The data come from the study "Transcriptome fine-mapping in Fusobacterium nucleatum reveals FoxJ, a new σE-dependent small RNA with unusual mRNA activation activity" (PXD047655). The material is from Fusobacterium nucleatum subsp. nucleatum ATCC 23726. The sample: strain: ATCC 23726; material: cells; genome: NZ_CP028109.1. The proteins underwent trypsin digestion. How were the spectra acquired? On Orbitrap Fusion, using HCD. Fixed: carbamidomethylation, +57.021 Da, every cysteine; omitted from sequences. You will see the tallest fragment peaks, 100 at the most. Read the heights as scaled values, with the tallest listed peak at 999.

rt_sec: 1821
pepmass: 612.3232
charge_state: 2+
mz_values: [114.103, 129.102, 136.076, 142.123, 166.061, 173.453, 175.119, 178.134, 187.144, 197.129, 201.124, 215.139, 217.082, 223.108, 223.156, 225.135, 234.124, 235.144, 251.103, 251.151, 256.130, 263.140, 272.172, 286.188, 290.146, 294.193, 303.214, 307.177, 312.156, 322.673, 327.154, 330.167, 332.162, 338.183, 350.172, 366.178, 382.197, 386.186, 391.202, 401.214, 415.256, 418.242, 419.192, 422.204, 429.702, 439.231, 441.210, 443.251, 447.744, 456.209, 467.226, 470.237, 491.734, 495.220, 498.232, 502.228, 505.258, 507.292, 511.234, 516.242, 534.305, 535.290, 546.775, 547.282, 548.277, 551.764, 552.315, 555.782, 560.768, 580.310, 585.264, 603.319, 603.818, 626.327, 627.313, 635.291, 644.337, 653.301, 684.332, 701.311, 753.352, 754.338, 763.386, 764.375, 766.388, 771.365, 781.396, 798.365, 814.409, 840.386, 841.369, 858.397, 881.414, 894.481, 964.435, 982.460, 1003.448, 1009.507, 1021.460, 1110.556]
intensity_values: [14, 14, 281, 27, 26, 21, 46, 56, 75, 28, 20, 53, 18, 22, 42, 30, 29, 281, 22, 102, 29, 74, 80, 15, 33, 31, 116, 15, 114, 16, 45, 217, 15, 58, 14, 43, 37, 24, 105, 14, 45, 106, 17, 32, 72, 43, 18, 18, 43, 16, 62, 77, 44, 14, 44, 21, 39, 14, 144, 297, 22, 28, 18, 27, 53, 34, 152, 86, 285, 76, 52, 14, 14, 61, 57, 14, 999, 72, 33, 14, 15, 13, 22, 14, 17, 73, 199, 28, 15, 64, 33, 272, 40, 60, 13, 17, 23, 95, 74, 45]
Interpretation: ITDLHPEDRK [very high]
Molecular formula: C52H86N16O18
Calculated mass: 1222.6306 Da
Precursor error: +1.0 ppm
Bonds covered: 8 of 9
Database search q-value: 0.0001
From protein: 4-hydroxy-3-methylbut-2-enyl diphosphate reductase (ispH, Q8RI52)
Species: Fusobacterium nucleatum
Residues the ladder does not order: R9-K10
Peak annotations:
- 644.337: y5
- 330.167: b3
- 781.396: y6
- 552.315: a5
- 303.214: y2
- 312.156: b3-H2O
- 418.242: y3
- 391.202: y6++
- 251.151: internal LH
- 1009.507: y8
- 555.782: y9++
- 580.310: b5
- 187.144: a2
- 467.226: internal TDLH
- 626.327: y5-H2O
- 894.481: y7
- 627.313: y5-NH3
- 215.139: b2
- 1110.556: y9
- 415.256: a4
- 498.232: internal PEDR
- 366.178: internal DLH
- 439.231: y7-NH3++
- 447.744: y7++
- 223.156: internal LH-CO
- 505.258: y8++
- 382.197: y6-H2O++
- 197.129: b2-H2O
- 547.282: y4
- 763.386: y6-H2O
- 217.082: internal TD
- 443.251: b4
- 546.775: y9-H2O++
- 322.673: y5++
- 286.188: y2-NH3
- 603.818: parent-H2O++ M+1
- 603.319: parent-H2O++
- 401.214: y3-NH3
- 129.102: y1-H2O
- 764.375: y6-NH3